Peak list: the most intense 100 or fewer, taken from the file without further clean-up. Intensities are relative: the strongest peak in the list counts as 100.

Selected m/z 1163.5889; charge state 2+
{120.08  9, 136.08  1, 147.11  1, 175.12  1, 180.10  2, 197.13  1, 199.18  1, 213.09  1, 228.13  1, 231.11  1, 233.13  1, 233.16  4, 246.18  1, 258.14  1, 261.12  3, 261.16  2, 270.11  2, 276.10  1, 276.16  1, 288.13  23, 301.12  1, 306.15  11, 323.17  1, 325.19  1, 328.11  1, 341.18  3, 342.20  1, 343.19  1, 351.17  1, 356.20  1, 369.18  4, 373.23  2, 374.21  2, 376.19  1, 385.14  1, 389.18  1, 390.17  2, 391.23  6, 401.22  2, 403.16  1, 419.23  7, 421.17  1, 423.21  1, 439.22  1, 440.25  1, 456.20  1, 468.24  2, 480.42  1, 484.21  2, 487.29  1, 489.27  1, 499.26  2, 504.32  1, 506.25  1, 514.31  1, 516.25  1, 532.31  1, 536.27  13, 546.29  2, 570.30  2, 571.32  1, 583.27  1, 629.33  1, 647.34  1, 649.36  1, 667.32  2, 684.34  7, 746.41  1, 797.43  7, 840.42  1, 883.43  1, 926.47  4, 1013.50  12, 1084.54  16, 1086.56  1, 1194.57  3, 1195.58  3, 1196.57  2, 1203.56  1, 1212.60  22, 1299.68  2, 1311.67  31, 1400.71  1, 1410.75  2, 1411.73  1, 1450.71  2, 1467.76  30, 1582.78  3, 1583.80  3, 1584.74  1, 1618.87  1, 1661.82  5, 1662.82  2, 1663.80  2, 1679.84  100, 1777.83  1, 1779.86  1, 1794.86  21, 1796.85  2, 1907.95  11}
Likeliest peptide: GTFIIDPDGVVQASEINAD(-h2o)GIGR [more likely than not]
Precursor neutral mass: 2325.163 Da
Ions assigned: 175.12 y1+, 499.26 y5+, 570.30 y6+, 684.34 y7+, 797.43 y8+, 926.47 y9+, 1013.50 y10+, 1084.54 y11+, 1212.60 y12+, 1311.67 y13+, 1467.76 y15+, 1582.78 y16+, 1679.84 y17+, 840.42 y17++, 1794.86 y18+, 1907.95 y19+, 306.15 b3+, 419.23 b4+, 532.31 b5+, 647.34 b6+, 1400.71 b14+, 667.32 y7-NH3+, 1195.58 y12-NH3+, 1661.82 y17-H2O+, 1777.83 y18-NH3+, 288.13 b3-H2O+, 401.22 b4-H2O+, 629.33 b6-H2O+, 391.23 a4+, 504.32 a5+, 213.09 DP internal, 228.13 VQ internal, 233.16 FI-CO internal, 261.16 FI internal, 270.11 PDG internal, 328.11 DPD internal, 342.20 IID internal, 369.18 PDGV internal, 385.14 DPDG internal, 468.24 PDGVV internal, 489.27 FIID internal, 120.08 immonium F, 1662.82 y17-H2O+ M+1

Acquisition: The sample was sourced from Staphylococcus aureus. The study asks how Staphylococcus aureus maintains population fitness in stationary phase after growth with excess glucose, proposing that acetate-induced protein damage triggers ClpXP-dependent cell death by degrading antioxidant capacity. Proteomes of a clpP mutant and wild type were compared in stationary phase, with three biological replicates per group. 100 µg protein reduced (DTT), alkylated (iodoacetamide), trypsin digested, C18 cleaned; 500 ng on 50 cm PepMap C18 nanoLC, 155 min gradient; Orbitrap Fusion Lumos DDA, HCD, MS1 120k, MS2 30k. Proteolysis: trypsin. Note that the instrument was Orbitrap Fusion Lumos.